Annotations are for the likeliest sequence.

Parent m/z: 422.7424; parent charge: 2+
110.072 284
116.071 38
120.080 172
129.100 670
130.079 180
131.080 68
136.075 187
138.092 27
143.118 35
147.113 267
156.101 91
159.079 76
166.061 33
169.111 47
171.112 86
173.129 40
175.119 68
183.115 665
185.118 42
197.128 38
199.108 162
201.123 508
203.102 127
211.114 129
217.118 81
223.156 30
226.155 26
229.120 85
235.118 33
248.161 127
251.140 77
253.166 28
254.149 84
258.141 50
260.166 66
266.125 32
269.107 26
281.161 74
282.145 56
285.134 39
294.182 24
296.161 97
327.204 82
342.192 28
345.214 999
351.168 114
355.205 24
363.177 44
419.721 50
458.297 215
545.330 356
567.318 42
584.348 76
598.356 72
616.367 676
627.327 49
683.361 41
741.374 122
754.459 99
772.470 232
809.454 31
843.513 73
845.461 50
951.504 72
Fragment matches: 147.113 (y1); 248.161 (y2); 345.214 (y3); 458.297 (y4); 545.330 (y5); 616.367 (y6); 229.120 (b2); 327.204 (y3-H2O); 598.356 (y6-H2O); 282.145 (b3-H2O); 201.123 (a2)
Ranking:
#1 EVASLPTK	99%
PTMs: none
Molecular formula: C37H65N9O13
Calculated monoisotopic mass: 843.4702 Da
Bond coverage: 6 of 7
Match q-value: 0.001
Precursor neutral mass: 843.470 Da
Stretches of unproven order: E1-V2

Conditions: The digest was prepared with trypsin.